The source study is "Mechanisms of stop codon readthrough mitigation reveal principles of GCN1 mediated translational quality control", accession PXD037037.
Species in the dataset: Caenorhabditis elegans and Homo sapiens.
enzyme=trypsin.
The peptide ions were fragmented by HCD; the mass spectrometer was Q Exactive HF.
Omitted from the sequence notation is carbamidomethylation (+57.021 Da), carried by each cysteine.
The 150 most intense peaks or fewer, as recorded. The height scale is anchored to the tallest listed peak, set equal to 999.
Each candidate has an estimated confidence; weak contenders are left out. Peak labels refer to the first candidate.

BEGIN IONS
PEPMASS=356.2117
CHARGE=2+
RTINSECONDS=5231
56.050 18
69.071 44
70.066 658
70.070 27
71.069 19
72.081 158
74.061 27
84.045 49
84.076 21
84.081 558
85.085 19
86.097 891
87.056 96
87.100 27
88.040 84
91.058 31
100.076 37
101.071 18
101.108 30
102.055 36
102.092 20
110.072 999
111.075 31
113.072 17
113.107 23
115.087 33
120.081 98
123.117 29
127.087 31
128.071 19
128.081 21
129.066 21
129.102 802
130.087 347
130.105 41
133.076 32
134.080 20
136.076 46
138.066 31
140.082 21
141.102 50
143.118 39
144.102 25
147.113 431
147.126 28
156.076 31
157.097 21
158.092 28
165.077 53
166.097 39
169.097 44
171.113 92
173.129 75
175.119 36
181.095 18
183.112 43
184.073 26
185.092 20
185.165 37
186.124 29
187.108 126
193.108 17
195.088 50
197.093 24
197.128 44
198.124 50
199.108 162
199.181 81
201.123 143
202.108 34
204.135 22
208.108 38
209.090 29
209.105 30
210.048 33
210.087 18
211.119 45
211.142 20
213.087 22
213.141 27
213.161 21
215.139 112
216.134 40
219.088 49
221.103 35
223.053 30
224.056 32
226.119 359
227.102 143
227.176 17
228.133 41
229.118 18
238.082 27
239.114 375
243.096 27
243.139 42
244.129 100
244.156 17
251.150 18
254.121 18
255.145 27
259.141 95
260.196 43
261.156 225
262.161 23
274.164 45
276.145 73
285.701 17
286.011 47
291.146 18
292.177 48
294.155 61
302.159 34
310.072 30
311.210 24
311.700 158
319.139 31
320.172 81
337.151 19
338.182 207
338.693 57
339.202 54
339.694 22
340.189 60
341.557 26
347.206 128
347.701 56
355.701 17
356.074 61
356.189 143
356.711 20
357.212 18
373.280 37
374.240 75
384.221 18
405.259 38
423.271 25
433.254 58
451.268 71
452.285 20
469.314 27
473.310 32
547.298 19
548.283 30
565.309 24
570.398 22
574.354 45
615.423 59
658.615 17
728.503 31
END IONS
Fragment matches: 147.113 y(1) | 204.135 y(2) | 261.156 y(3) | 374.240 y(4) | 574.354 y(6) | 251.150 b(2) | 338.182 b(3) | 451.268 b(4) | 565.309 b(6) | 129.102 y(1)-H2O | 130.087 y(1)-NH3 | 186.124 y(2)-H2O | 187.108 y(2)-NH3 | 244.129 y(3)-NH3 | 320.172 b(3)-H2O | 433.254 b(4)-H2O | 547.298 b(6)-H2O | 423.271 a(4) | 347.206 precursor-H2O²⁺ | 347.701 precursor-NH3²⁺ | 228.133 internal-IGG | 84.081 imm. K-NH3 | 86.097 imm. L/I | 101.108 imm. K | 110.072 imm. H | 85.085 imm. K-NH3 iso1 | 87.100 imm. L/I iso1 | 111.075 imm. H iso1 | 130.105 y(1)-H2O iso1 | 262.161 y(3) iso1
Best candidate: HISIGGK
Confidence: 0.85
Elemental formula: C31H54N10O9
Monoisotopic mass: 710.4075 Da
Error: +1.9 ppm
Share of listed intensity explained: 47%
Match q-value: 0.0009
Organism: Homo sapiens